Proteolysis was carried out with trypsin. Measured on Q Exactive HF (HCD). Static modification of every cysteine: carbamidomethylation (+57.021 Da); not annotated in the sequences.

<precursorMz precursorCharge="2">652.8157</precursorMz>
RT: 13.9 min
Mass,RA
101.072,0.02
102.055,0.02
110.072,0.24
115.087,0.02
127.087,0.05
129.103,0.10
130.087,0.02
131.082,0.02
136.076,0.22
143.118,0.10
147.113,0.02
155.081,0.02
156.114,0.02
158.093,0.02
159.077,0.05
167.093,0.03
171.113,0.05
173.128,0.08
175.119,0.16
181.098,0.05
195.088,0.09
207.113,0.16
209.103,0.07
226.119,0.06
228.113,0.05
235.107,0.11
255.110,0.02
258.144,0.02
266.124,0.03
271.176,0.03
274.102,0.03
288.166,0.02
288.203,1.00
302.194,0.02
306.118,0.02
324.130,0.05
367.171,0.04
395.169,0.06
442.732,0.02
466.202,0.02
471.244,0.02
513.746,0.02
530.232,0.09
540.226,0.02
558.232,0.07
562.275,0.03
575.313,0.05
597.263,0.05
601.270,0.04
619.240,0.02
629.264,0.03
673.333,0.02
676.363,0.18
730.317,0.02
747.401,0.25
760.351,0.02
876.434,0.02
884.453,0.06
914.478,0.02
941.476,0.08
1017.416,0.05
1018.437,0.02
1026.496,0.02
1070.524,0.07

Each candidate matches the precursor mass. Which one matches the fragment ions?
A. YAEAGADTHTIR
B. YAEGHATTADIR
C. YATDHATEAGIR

B; YAEGHATTADIR. Series b and y, matched ions: 7 for A, 15 for B and 5 for C.

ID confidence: 99%
Assigned peaks: 175.119 [y1] | 288.203 [y2] | 575.313 [y5] | 676.363 [y6] | 747.401 [y7] | 884.453 [y8] | 442.732 [y8^2+] | 941.476 [y9] | 471.244 [y9^2+] | 1070.524 [y10] | 235.107 [b2] | 558.232 [b5] | 629.264 [b6] | 730.317 [b7] | 1017.416 [b10] | 158.093 [y1-17] | 271.176 [y2-17] | 562.275 [y11-18^2+] | 540.226 [b5-18] | 207.113 [a2] | 530.232 [a5] | 601.270 [a6] | 167.093 [int GH-28] | 195.088 [int GH] | 209.103 [int HA] | 266.124 [int GHA] | 306.118 [int EGH-18] | 324.130 [int EGH] | 367.171 [int GHAT] | 395.169 [int AEGH] | 102.055 [immonium E] | 110.072 [immonium H] | 136.076 [immonium Y]